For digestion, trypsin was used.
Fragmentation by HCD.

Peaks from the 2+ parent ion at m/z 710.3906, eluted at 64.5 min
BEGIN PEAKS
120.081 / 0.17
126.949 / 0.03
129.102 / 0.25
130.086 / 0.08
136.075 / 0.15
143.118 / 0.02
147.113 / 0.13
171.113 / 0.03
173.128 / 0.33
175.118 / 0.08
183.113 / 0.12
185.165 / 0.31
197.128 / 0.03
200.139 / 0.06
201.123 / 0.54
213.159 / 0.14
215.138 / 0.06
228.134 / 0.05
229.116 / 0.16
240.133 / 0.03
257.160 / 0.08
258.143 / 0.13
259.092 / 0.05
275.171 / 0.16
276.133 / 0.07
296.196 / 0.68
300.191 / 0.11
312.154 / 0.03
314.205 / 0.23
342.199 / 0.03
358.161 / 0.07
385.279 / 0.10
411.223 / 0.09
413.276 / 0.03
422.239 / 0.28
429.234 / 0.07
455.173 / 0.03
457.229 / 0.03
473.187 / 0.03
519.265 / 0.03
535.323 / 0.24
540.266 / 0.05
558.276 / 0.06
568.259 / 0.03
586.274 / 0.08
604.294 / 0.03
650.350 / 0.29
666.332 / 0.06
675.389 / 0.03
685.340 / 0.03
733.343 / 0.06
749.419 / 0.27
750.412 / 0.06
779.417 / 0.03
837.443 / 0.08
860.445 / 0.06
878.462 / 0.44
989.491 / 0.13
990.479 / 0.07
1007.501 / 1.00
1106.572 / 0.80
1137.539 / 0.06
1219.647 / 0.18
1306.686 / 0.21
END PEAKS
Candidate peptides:
* ISIVEEVDLFQK 99%
Mods: none
Chemical formula: C65H106N14O21
Monoisotopic mass: 1418.7657 Da
Backbone bonds with an ion: 11 of 11
Measured neutral mass: 1418.767 Da
Labelled peaks: F immonium 120.081, y1-H2O 129.102, y1-NH3 130.086, y1 147.113, a2 173.128, b2-H2O 183.113, internal IV-CO 185.165, b2 201.123, internal IV 213.159, internal VE 229.116, y2-H2O 257.160, y2-NH3 258.143, internal EE 259.092, y2 275.171, internal FQ 276.133, b3-H2O 296.196, internal SIV 300.191, b3 314.205, internal IVE 342.199, internal VEE 358.161, a4 385.279, b4 413.276, y3 422.239, internal SIVE 429.234, internal VEEV 457.229, internal EEVD 473.187, y4 535.323, y5 650.350, y6 749.419, y7-H2O 860.445, y7 878.462, y8-H2O 989.491, y8-NH3 990.479, y8 1007.501, y9 1106.572, y10 1219.647, y11 1306.686